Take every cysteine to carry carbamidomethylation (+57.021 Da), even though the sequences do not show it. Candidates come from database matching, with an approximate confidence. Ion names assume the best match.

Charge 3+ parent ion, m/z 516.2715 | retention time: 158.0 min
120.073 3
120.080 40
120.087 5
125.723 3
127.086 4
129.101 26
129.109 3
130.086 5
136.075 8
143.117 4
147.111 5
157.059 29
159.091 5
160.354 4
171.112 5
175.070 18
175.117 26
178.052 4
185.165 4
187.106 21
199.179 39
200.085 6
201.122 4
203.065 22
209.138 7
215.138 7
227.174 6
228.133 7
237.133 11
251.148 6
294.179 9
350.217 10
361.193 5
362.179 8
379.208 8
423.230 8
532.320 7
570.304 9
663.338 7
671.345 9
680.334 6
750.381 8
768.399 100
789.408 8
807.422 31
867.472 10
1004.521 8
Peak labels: 120.080 is immonium F, 175.070 is a2, 175.117 is y1, 203.065 is b2, 209.138 is internal HV-CO, 228.133 is internal VQ, 237.133 is internal HV, 251.148 is internal IH, 350.217 is internal IHV, 379.208 is internal QIH, 423.230 is y3, 570.304 is y4, 671.345 is y5, 680.334 is b6, 750.381 is y6-H2O, 768.399 is y6, 867.472 is y7, 1004.521 is y8
Putative peptide: SDVQIHVPTFTFR (confidence 0.99)
Molecular formula: C71H107N19O20
Theoretical neutral mass: 1545.7940 Da
Intensity explained: 53%
Backbone bonds with an ion: 8 of 12
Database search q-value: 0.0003
From protein: Interferon-inducible double-stranded RNA-dependent protein kinase activator A (PRKRA, O75569)
Position in protein: 57-69
Precursor neutral mass: 1545.793 Da
Stretches of unproven order: S1-D2, V3-I5, T11-F12

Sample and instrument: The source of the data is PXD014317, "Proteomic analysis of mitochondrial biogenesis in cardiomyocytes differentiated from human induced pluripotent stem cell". Organisms in this study: Homo sapiens and Mus musculus. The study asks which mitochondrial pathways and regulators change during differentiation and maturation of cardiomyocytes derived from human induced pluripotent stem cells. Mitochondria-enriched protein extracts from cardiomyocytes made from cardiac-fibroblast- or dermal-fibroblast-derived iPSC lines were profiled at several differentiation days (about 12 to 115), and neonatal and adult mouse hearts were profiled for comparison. The sample: material: iPSC-derived cardiomyocytes; time: day 115 of differentiation; extract: mitochondria-enriched protein extract. Protein cleavage by trypsin. MS/MS acquired on Q Exactive.